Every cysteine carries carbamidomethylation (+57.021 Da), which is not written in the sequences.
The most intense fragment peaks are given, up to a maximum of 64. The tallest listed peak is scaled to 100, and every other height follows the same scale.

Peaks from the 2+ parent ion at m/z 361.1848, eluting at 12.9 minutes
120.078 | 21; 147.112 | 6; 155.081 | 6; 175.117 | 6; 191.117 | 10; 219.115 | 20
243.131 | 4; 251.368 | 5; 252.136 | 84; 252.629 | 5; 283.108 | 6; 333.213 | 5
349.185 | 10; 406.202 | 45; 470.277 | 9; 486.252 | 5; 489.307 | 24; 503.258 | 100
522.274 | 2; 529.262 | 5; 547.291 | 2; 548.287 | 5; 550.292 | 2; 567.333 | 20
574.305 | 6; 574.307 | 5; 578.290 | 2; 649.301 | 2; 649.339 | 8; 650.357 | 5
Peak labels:
503.258  y5
252.136  y5++
406.202  y4
120.078  F immonium
219.115  b2
349.185  y3
191.117  a2
155.081  int PG
175.117  y1
574.305  y6
243.131  y5-H2O++
Top hit: FAPGSSR
How sure: 95%
Alternative assignments: none
Modified residues: none
Formula: C31H48N10O10
Cleavages seen: 5 of 6
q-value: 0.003
Residues whose order the peaks leave open: none

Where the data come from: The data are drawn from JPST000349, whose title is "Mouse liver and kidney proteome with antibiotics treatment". The sample was prepared from Mus musculus. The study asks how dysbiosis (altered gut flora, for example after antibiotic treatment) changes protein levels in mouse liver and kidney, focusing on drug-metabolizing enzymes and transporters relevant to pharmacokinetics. The proteins were cleaved with trypsin. The instrument used was TripleTOF 5600.